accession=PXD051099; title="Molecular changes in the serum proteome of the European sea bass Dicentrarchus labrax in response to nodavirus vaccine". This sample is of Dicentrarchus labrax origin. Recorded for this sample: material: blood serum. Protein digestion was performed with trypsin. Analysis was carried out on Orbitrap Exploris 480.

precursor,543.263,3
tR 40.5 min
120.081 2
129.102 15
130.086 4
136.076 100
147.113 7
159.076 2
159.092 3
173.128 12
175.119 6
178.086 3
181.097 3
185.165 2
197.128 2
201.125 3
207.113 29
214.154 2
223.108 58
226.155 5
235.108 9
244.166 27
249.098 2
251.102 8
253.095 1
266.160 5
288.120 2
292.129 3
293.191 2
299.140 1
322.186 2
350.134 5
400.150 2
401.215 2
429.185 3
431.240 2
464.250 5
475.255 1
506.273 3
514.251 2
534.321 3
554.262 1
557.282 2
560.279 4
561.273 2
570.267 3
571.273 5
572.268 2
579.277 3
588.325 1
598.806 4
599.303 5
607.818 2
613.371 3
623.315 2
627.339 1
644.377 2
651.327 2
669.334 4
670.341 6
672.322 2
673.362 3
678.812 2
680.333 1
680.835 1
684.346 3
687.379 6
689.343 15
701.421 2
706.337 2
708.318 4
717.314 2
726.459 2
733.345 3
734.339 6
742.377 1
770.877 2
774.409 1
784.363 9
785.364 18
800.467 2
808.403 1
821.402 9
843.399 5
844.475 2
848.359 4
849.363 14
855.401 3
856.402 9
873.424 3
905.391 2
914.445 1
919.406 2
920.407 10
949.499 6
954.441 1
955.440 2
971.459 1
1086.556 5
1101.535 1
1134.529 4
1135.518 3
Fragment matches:
147.113	y(1) +K
244.166	y(2) +P
464.250	y(4) +GY
579.277	y(5) +D
708.318	y(6) +E
821.402	y(7) +L
949.499	y(8) +K
475.255	y(8)²⁺
1086.556	y(9) +H
689.343	y(11)²⁺ +YQ
770.877	y(12)²⁺ +Y
514.251	y(12)³⁺
251.102	b(2) +SY
129.102	y(1)-H2O
130.086	y(1)-NH3
226.155	y(2)-H2O
598.806	y(10)-H2O²⁺
599.303	y(10)-NH3²⁺
680.333	y(11)-H2O²⁺
680.835	y(11)-NH3²⁺
223.108	a(2)
266.160	HK internal
292.129	YQ internal
429.185	YQH internal
557.282	YQHK internal
136.076	Imm-Y
Putative peptide: SYYQHKLEDGYPK, 99%
Modified residues: none
Molecular formula: C75H106N18O23
Theoretical neutral mass: 1626.7678 Da
Matched intensity: 52%
Backbone bonds with an ion: 10 of 12
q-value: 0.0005
Observed mass: 1626.767 Da
Peptide ends: one end was not made by the enzyme
Order not shown by the fragments: Y3-Q4, G10-Y11